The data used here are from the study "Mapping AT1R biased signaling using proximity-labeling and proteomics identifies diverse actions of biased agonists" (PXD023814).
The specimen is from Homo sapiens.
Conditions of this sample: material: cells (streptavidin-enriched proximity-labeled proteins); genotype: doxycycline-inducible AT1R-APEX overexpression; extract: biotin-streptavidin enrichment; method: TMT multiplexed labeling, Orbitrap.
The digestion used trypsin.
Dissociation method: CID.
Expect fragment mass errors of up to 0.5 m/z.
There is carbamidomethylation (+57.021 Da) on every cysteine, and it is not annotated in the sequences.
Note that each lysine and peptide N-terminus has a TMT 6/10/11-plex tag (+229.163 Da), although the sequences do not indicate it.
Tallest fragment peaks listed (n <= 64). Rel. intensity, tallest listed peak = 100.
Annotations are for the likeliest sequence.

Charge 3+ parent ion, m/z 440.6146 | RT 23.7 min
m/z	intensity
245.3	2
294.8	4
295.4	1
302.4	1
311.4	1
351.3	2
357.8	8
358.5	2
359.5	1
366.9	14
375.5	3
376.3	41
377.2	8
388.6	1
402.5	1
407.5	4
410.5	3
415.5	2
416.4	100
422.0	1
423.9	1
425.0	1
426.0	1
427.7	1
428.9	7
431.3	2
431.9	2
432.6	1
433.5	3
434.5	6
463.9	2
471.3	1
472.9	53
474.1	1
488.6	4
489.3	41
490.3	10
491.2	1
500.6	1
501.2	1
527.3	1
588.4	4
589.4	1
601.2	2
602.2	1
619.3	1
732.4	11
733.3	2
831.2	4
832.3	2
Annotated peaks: y2++ (245.3); y3++ (294.8); b6-H2O++ (357.8); b6++ (366.9); y1 (376.3); y1 M+1 (377.2); b7++ (416.4); b8++ (472.9); y2 (489.3); y2 M+1 (490.3); y3 (588.4); y3 M+1 (589.4); b6 (732.4); b6 M+1 (733.3)
Proposed peptides:
- GSSASLVLK (moderate)
Neutral mass: 1318.822 Da